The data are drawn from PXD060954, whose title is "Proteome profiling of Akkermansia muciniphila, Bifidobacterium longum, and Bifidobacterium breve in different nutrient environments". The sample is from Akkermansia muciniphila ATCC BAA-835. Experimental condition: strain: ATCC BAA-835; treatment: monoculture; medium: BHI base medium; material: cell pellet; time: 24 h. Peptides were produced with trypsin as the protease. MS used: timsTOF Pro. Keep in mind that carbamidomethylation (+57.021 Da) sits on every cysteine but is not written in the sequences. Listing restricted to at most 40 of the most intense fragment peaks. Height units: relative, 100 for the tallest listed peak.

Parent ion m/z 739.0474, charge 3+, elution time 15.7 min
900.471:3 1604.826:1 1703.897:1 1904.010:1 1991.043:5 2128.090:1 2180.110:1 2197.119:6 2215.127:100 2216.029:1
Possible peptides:
* SHSISVTAQFEKPVDLETAR, 0.90
PTMs: none | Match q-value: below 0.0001 | Source protein: Aspartate-semialdehyde dehydrogenase (asd, B2URK5) | Taxon: Akkermansia muciniphila | Measured neutral mass: 2214.120 Da
Matched peaks:
900.471 3 y8
1604.826 1 y14
1703.897 1 y15
1904.010 1 y17
1991.043 5 y18
2128.090 1 y19
2180.110 1 ?
2197.119 6 ?
2215.127 100 prec
2216.029 1 ?